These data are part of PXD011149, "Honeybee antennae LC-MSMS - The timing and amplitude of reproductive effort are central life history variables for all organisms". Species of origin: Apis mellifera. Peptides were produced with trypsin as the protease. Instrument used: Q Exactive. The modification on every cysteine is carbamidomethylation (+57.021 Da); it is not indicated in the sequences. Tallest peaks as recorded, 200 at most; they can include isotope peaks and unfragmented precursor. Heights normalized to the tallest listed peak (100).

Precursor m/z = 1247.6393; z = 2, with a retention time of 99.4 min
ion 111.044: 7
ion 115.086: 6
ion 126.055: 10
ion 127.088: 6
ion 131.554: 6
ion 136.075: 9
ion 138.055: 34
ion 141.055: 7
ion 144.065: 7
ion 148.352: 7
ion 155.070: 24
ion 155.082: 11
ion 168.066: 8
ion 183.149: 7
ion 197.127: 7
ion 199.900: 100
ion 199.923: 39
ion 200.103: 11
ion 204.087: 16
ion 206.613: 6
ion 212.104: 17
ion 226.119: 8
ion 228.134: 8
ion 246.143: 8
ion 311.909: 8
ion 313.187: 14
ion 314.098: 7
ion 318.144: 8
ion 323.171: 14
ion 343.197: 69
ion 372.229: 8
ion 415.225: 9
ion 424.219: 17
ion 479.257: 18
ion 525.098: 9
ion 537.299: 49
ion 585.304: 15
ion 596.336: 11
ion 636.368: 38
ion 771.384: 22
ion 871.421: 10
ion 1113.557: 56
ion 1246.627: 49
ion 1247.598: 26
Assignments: 246.143 -> y2 +NL; 343.197 -> y3 +P; 1113.557 -> y9; 200.103 -> b2 +AQ; 313.187 -> b3 +L; 228.134 -> y2-H2O; 585.304 -> internal-PPIYN; 771.384 -> internal-PPIYNW; 136.075 -> Imm-Y
Peptide call: AQLYDTTYKPSIPPIYNWPNL (good, 90%)
Formula: C119H172N26O33
Mass error: +2.4 ppm
Intensity explained: 26%
Cleavages seen: 5 of 20
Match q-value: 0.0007
Taxon: Apis mellifera
Precursor neutral mass: 2493.264 Da